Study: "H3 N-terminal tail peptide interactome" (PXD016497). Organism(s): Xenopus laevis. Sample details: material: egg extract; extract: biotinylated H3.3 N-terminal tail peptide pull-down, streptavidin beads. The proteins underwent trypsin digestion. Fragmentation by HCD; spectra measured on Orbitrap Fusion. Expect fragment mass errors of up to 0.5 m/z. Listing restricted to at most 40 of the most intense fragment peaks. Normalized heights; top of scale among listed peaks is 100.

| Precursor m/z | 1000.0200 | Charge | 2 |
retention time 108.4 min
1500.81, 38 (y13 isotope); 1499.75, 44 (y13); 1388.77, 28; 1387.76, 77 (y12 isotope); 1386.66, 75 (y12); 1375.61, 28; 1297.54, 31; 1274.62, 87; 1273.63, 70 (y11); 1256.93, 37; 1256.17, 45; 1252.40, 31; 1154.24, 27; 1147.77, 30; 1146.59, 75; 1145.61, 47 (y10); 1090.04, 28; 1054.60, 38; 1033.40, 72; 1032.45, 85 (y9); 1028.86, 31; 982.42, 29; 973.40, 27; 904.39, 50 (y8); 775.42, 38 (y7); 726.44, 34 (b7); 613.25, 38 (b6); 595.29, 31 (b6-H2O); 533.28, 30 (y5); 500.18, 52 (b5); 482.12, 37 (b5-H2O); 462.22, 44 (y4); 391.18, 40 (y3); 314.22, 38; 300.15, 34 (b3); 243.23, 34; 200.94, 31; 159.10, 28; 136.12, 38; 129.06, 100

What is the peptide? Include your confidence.
1. GLEAEILQLQEELAASER (firm)